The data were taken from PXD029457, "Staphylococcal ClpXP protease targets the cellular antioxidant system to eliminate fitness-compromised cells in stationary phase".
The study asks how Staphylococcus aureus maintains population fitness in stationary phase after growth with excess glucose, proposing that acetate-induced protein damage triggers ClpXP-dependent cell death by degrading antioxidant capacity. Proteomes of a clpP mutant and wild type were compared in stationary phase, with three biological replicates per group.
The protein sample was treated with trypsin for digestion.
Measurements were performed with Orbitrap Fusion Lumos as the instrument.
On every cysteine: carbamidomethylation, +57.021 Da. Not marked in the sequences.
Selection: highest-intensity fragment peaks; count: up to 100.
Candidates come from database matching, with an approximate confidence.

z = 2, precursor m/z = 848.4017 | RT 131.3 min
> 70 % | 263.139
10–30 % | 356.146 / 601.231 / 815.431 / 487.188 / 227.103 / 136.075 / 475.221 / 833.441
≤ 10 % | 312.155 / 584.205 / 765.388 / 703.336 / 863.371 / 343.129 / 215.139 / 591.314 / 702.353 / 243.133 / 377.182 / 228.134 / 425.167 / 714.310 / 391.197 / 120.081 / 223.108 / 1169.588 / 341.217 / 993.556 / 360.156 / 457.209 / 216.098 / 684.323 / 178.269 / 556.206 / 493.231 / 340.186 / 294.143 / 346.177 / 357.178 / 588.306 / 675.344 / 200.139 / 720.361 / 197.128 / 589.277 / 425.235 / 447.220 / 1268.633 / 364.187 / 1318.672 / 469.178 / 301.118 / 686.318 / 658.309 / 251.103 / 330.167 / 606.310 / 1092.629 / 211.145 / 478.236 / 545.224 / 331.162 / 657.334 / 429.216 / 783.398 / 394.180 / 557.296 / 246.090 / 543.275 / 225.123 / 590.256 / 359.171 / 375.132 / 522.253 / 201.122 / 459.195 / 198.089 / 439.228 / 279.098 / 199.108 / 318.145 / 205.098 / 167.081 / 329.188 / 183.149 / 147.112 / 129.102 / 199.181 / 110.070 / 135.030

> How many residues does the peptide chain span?
Residue count: 14.

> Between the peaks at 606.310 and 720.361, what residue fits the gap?
Observed 114.051, residue mass 114.043, matched to asparagine (N).

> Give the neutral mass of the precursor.
Evaluating 2 × (m/z − 1.00728) gives 1694.789 Da.

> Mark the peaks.
y_2 263.139
y_3 377.182
y_7 863.371
b_2 243.133
b_3 330.167
b_4 493.231
b_5 606.310
b_6 720.361
b_7 833.441
y_3-18 359.171
y_3-17 360.156
b_2-18 225.123
b_3-18 312.155
b_4-18 475.221
b_5-18 588.306
b_6-18 702.353
b_6-17 703.336
b_7-18 815.431
a_2 215.139
internal LP-28 183.149
internal PE-28 199.108
internal LN-28 200.139
internal LS 201.122
internal LP 211.145
internal SY-28 223.108
internal PE 227.103
internal LN 228.134
internal MN 246.090
internal SY 251.103
internal LPE 340.186
internal LNL 341.217
internal LSY-18 346.177
internal PEE 356.146
internal LSY 364.187
internal EMN 375.132
internal YLN 391.197
internal PEEM 487.188
internal PEEMN 601.231
imm. F 120.081
imm. Y 136.075

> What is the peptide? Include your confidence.
ELSYLNLPEEMNPF
ID confidence: confident, 99%

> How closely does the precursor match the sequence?
Expected m/z 848.4004; deviation +1.6 ppm.

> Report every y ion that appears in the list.
y2, y3 and y7.

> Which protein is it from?
Phosphoenolpyruvate-protein phosphotransferase (ptsI, P51183), residues 343 to 356 (other genes whose proteins hold it: 3).

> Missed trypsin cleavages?
No, none.